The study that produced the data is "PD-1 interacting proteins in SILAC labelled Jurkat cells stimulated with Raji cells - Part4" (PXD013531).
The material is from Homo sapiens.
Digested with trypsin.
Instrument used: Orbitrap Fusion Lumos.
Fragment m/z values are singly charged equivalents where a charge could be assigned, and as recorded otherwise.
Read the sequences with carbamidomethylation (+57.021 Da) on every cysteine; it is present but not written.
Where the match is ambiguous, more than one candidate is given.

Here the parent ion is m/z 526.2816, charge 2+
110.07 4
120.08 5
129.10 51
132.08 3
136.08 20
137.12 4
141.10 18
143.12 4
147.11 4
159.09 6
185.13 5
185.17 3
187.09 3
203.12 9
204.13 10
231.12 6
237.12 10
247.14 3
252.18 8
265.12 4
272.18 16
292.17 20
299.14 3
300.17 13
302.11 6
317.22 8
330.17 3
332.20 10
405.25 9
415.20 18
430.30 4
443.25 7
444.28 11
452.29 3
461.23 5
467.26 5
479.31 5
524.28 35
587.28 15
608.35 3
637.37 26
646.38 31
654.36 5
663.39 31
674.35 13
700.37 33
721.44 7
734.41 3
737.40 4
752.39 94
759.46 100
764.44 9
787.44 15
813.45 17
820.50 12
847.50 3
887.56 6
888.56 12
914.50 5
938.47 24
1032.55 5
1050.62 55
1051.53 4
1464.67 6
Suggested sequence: LWDIGGQPR[+10.0083]
Est. probability: 0.50
Not ruled out: IWDIGGQPR[+10.0083] [0.50]
These differ only by I and L, which have the same mass.
Precursor neutral mass: 1050.549 Da
Peak identities (top candidate):
| m/z | ion |
|---|---|
| 159.09 | immonium W |
| 185.13 | y1 |
| 272.18 | a2 |
| 300.17 | b2 |
| 415.20 | b3 |
| 461.23 | y8-NH3^2 |
| 467.26 | y4 |
| 524.28 | y5 |
| 637.37 | y6 |
| 752.39 | y7 |
| 938.47 | y8 |